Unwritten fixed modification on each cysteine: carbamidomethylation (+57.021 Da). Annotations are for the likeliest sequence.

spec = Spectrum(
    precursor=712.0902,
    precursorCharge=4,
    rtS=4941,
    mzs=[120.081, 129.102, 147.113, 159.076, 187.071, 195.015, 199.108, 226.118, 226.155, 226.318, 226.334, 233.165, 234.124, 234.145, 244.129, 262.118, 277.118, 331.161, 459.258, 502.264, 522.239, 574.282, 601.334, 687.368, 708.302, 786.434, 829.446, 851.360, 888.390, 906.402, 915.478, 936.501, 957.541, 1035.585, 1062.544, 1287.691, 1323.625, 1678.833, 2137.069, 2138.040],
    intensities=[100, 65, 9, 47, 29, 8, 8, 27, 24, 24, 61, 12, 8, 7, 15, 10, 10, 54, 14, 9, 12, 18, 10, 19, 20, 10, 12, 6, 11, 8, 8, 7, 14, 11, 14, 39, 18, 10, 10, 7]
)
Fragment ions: 331.161 is y3, 459.258 is y4, 574.282 is y5, 687.368 is y6, 786.434 is y7, 915.478 is y8, 1062.544 is y9, 1287.691 is y11, 1678.833 is y14, 2138.040 is y18, 187.071 is b2, 708.302 is b6, 906.402 is b8, 888.390 is b8-18, 159.076 is a2, 199.108 is int PT, 226.118 is int PQ, 226.155 is int PK, 234.124 is int FN-28, 244.129 is int DK, 262.118 is int FN, 277.118 is int FE, 502.264 is int PKFE, 522.239 is int MDKF, 601.334 is int PKFEV, 120.081 is imm F
Possible sequences:
  GEMDKFPTFNFEDPKFEVLDKPQS (0.99)
Theoretical neutral mass: 2844.3316 Da
Mass error: +0.0 ppm
Matched intensity: 67%
Cleavages seen: 12 of 23
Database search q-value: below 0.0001
Source protein: ATP synthase peripheral stalk subunit F6, mitochondrial (Atp5pf, P21571)

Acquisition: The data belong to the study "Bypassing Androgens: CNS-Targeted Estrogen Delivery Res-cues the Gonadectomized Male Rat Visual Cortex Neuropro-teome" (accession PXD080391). The sample is from Rattus norvegicus. Digestion enzyme: trypsin. Recorded on Orbitrap Exploris 480.